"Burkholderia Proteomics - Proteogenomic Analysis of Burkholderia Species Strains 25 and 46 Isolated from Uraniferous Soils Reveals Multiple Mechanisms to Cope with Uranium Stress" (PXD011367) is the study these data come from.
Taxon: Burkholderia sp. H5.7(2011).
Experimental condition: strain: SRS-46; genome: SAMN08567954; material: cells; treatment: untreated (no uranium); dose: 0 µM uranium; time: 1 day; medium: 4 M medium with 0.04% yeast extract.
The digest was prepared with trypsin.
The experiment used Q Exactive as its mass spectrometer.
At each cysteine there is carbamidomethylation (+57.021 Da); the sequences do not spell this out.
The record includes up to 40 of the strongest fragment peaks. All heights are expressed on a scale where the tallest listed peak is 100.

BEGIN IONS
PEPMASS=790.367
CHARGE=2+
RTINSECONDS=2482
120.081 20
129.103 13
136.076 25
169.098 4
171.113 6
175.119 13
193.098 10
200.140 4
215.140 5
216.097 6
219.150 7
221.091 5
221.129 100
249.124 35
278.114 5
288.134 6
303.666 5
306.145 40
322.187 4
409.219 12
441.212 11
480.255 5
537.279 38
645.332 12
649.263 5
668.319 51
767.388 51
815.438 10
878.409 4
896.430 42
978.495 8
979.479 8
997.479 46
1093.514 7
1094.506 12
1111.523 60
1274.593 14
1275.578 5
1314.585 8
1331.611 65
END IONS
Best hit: TFGYNTEVMGASFR - very strong
Calculated monoisotopic mass: 1578.7137 Da | Bonds covered: 12 of 13 | From protein: Transaldolase (tal, A0A2S8IU55) | Location: 213-226 | Observed mass: 1578.719 Da
Assignments:
175.12  y1
322.19  y2
409.22  y3
480.26  y4
537.28  y5
668.32  y6
767.39  y7
896.43  y8
997.48  y9
1111.52  y10
1274.59  y11
1331.61  y12
249.12  b2
306.15  b3
1093.51  y10-H2O
1314.59  y12-NH3
288.13  b3-H2O
221.13  a2
193.10  internal GY-CO
216.10  internal NT
221.09  internal GY
278.11  internal YN
120.08  Imm-F
136.08  Imm-Y